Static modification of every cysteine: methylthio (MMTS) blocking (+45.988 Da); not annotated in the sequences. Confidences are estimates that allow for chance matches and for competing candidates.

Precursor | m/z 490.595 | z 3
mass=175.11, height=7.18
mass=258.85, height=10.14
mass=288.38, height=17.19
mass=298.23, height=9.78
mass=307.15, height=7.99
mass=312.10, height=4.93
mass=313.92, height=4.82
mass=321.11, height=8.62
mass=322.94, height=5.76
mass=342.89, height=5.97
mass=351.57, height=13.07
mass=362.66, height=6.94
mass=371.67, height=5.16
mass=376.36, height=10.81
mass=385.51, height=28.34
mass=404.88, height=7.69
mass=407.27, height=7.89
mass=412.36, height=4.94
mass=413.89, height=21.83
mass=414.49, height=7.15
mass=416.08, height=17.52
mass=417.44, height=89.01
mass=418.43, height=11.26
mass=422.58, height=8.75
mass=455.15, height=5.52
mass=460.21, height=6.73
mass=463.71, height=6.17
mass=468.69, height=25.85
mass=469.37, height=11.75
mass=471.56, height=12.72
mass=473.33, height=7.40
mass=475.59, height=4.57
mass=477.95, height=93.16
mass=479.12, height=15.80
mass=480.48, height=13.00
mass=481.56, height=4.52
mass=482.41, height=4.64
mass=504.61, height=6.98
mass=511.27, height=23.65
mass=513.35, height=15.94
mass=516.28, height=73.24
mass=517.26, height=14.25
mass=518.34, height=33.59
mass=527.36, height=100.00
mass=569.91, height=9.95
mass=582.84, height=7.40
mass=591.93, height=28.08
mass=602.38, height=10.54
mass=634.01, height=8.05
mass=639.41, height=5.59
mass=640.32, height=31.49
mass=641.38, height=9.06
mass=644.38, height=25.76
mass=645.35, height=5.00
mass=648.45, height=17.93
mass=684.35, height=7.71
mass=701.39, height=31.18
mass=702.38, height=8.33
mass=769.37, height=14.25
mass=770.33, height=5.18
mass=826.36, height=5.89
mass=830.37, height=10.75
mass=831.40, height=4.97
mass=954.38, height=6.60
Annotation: y1 = 175.11; y4 = 516.28; y4 2+ = 258.85; y5 = 644.38; y6 = 701.39; y6 2+ = 351.57; y7 = 830.37; y7 2+ = 416.08; y8 2+ = 480.48; b5 = 511.27; b6 = 640.32; b6 2+ = 321.11; b7 = 769.37; b7 2+ = 385.51; b8 = 826.36; b8 2+ = 413.89; b9 = 954.38; b9 2+ = 477.95; b10 2+ = 527.36; b11 2+ = 591.93; b12 2+ = 648.45; y6-NH3 = 684.35; b7-H2O 2+ = 376.36; b9-H2O 2+ = 468.69; b10-H2O 2+ = 518.34; b11-H2O 2+ = 582.84; b12-H2O 2+ = 639.41; y4 isotope = 517.26; b6 isotope = 641.38; y5 isotope = 645.35; y6 isotope = 702.38; b7 isotope = 770.33; y7 isotope = 831.40
Proposed sequence: SRGPIEEGQVEIR
How sure: almost certain
Other candidates: n/a
Elemental formula: C61H104N20O22
Calculated mass: 1468.7634 Da
Intensity explained: 68%
Protein match: K Homology domain-containing protein (BEMITA_LOCUS12439, A0A9P0AMS1)
Organism: Bemisia tabaci
Precursor neutral mass: 1468.763 Da
Residues the ladder does not order: S1-I5

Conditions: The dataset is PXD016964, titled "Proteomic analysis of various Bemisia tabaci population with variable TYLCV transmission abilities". Species: Bemisia tabaci. The sample: material: whole adult insects; medium: cotton seedlings. Protease used: trypsin. Note that the instrument was LTQ Orbitrap Velos. Fragment masses are of low resolution, good to about 0.5 m/z.